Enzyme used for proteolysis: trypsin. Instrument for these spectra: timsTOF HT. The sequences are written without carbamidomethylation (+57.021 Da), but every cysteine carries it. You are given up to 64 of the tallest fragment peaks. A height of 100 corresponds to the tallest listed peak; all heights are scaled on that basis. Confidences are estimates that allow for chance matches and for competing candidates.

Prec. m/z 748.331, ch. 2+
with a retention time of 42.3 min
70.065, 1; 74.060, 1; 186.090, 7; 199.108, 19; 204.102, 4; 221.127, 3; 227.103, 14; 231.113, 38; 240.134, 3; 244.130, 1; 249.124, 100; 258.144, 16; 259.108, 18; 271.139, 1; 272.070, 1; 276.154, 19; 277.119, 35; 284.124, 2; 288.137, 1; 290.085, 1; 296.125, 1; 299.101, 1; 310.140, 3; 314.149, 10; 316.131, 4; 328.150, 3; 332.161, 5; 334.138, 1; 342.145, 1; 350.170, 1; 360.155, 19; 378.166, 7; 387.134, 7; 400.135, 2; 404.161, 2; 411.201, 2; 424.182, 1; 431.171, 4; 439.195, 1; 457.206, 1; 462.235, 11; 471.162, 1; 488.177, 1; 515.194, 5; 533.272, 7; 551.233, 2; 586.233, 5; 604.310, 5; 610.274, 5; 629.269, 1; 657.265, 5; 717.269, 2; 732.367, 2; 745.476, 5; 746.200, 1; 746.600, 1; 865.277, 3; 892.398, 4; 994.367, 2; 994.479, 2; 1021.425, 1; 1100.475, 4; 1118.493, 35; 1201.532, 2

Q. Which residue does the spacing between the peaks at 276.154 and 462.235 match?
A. The match is tryptophan (W): gap 186.081, residue mass 186.079.

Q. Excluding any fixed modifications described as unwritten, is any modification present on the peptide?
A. Yes, this peptide carries deamidation on Q11.

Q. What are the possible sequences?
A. EFTPECQAAWQ[Deamidated]K (0.98)

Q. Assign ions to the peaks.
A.
| m/z | ion |
|---|---|
| 70.07 | immonium P |
| 74.06 | immonium T |
| 199.11 | int(TP) |
| 227.10 | int(PE) |
| 249.12 | a2+ |
| 258.14 | y2-H2O+ |
| 259.11 | b2-H2O+ |
| 271.14 | int(QAA) |
| 276.15 | y2+ |
| 277.12 | b2+ |
| 310.14 | int(TPE-H2O) |
| 316.13 | int(WQ[Deamidated]) |
| 328.15 | int(TPE) |
| 350.17 | a3+ |
| 360.16 | b3-H2O+ |
| 378.17 | b3+ |
| 387.13 | int(PEC) |
| 431.17 | int(CQAA) |
| 457.21 | b4-H2O+ |
| 462.24 | y3+ |
| 488.18 | int(TPEC) |
| 515.19 | int(PECQ) |
| 533.27 | y4+ |
| 551.23 | y9-NH3++ |
| 586.23 | int(PECQA) |
| 604.31 | y5+ |
| 610.27 | y10++ |
| 657.27 | int(PECQAA) |
| 732.37 | y6+ |
| 892.40 | y7+ |
| 1100.48 | y9-H2O+ |
| 1118.49 | y9+ |
| 1201.53 | y10-H2O+ |

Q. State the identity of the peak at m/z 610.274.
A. The signal at m/z 610.274 corresponds to y10++, namely the last 10 residues (TPECQAAWQK), charge 2+.

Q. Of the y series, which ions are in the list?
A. y2, y3, y4, y5, y6, y7, y9 and y10.